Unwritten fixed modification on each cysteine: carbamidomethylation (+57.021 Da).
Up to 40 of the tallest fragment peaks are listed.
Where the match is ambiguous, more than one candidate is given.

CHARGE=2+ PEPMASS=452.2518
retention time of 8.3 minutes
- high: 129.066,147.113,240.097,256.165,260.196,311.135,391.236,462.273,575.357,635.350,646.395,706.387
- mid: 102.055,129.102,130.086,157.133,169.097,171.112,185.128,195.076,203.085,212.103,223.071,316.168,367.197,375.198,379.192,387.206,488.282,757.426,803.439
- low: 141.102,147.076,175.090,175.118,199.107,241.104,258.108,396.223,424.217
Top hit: EQAIAMLK (near certain)
Modified residues: none
Formula: C39H70N10O12S
Theoretical neutral mass: 902.4895 Da
Mass error: -0.5 ppm
Intensity explained: 65%
Cleavages seen: 6 of 7
Neutral mass: 902.489 Da
Order taken from the database: E1-Q2
Interpreted peaks: y4 (462.27) | b2-H2O (240.10) | y6 (646.40) | y2 (260.20) | b3-H2O (311.14) | y1 (147.11) | int(AIA) (256.17) | y3 (391.24) | y5 (575.36) | int(IAM) (316.17) | int(AIAM) (387.21) | y1-H2O (129.10) | int(AI-CO) (157.13) | int(AM) (203.09) | y1-NH3 (130.09) | a1 (102.06) | int(AI) (185.13) | y7-NH3 (757.43) | b4-H2O (424.22) | b2 (258.11) | int(AM-CO) (175.09)

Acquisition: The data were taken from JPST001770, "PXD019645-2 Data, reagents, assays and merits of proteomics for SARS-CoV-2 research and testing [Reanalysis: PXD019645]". The proteins underwent trypsin digestion. The spectra were recorded on Orbitrap Fusion Lumos.